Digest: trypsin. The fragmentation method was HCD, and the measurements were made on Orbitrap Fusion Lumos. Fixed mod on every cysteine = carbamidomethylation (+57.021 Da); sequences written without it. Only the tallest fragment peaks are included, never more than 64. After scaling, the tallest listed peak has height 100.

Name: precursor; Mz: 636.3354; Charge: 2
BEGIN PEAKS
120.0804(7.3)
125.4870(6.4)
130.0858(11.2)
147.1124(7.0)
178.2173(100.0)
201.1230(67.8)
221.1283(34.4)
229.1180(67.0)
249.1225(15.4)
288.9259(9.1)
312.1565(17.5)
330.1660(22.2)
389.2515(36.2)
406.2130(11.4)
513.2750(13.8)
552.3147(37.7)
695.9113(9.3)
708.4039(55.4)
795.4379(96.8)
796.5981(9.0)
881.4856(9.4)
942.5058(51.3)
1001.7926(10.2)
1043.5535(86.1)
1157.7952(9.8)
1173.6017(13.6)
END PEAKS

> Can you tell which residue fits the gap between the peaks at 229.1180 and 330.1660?
Gap 101.0480: threonine (T), residue mass 101.0477.

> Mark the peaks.
imm. F	120.08
y1-NH3	130.09
y1	147.11
a2	201.12
int. TF-CO	221.13
b2	229.12
int. TF	249.12
b3-H2O	312.16
b3	330.17
y2	389.25
y8-H2O^2	513.28
y3	552.31
y5	708.40
y6	795.44
y7	942.51
y8	1043.55

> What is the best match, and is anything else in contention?
1) VETFSGVYK(gg)K (good, 95%)

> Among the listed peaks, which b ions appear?
b2 and b3.

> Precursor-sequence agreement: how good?
The expected m/z is 636.3352, making the error +0.4 ppm.

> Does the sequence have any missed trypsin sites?
Missed sites: 0.